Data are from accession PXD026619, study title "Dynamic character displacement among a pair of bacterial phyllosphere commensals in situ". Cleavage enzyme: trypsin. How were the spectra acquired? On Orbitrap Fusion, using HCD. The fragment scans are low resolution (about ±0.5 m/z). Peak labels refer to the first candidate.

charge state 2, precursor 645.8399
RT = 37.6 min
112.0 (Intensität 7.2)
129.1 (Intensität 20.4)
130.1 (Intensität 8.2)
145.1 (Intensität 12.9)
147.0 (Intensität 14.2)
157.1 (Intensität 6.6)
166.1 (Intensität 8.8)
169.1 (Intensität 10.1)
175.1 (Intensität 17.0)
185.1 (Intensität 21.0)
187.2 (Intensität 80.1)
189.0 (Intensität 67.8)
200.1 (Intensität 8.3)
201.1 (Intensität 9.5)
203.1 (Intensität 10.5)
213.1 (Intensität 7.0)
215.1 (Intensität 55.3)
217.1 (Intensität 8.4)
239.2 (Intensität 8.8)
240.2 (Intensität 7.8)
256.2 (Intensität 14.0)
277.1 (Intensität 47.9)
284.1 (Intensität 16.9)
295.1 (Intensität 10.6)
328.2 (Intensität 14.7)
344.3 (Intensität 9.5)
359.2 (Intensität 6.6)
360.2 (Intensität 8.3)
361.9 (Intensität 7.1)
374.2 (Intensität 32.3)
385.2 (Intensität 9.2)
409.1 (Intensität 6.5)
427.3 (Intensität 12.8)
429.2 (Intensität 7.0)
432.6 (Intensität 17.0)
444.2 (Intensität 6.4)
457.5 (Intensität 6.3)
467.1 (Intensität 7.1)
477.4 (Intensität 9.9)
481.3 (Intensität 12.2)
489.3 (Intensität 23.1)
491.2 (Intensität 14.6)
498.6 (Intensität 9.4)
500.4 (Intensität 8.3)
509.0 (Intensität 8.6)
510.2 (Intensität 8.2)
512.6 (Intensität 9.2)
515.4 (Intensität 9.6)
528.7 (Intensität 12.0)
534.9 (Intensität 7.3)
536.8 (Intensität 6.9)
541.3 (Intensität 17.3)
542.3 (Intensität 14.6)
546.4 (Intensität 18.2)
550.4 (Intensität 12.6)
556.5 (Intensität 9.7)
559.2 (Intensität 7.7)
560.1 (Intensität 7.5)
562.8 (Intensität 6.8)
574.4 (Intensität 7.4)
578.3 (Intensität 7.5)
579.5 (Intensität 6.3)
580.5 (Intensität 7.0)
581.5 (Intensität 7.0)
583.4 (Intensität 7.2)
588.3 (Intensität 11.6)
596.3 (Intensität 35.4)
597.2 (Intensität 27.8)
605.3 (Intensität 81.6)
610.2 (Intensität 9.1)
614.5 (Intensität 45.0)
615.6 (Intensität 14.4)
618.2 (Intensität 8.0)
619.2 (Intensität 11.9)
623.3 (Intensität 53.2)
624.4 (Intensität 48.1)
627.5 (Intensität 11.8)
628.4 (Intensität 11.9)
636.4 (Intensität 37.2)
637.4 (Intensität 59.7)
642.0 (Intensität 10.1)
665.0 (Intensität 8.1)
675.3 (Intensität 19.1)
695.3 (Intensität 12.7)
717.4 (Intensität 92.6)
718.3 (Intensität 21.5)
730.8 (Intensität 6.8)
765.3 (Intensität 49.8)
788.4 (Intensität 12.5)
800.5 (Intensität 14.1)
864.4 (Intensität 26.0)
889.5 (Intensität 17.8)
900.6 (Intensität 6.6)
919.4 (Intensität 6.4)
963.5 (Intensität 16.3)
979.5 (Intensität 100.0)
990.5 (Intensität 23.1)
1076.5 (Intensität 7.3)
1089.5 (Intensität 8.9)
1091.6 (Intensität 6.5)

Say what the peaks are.
717.4 = y6, 187.2 = a2, 215.1 = b2, 636.4 = p-H2O^2, 864.4 = y7, 718.3 = y6 M+1, 175.1 = y1, 963.5 = y8, 328.2 = b3, 491.2 = y4, 800.5 = b7, 427.3 = b4, 574.4 = b5, 1076.5 = y9, 359.2 = y6^2, 157.1 = y1-H2O

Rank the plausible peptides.
TIIVM[Oxidation]PETQSR 0.98